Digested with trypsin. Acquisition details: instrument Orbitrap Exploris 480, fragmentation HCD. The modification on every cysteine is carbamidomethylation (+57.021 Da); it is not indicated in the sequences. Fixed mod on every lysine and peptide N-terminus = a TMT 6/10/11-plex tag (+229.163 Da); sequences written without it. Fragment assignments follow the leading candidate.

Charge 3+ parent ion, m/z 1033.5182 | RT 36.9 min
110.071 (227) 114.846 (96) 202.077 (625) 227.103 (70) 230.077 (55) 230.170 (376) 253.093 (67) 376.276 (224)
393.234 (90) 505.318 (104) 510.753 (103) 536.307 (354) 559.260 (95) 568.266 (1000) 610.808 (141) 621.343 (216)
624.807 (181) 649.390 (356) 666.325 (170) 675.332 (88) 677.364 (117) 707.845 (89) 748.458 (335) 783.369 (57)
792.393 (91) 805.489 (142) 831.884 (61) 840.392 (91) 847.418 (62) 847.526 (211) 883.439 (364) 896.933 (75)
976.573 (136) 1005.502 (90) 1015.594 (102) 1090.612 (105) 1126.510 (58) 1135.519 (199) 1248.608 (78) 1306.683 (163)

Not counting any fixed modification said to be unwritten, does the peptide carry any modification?
Yes, deamidation on N11.

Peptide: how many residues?
22 residues in total.

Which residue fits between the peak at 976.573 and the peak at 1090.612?
Observed 114.039, residue mass 114.043, matched to asparagine (N).

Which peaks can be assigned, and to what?
- y1, 376.28
- y2, 536.31
- y3, 649.39
- y4, 748.46
- y5, 847.53
- y6, 976.57
- y7, 1090.61
- y9, 1306.68
- b1, 393.23
- b3, 621.34
- b5, 883.44
- b6++, 510.75
- b7, 1135.52
- b7++, 568.27
- b8, 1248.61
- b8++, 624.81
- b9++, 675.33
- b11++, 783.37
- b12++, 840.39
- b13++, 896.93
- b17++, 1126.51
- b7-H2O++, 559.26
- b9-H2O++, 666.33
- b12-NH3++, 831.88
- internal-N[Deamidated]N, 230.08
- internal-DH, 253.09
- immonium H, 110.07
- tag ion, 230.17

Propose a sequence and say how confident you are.
YIDFDHDITTN[Deamidated]NISENEVVICK, 90% or YIDFDHDITTNN[Deamidated]ISENEVVICK, 5%
The fragments leave the site open.

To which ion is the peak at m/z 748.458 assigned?
m/z 748.458 is due to y4, that is, the last 4 residues (VICK), charge 1+.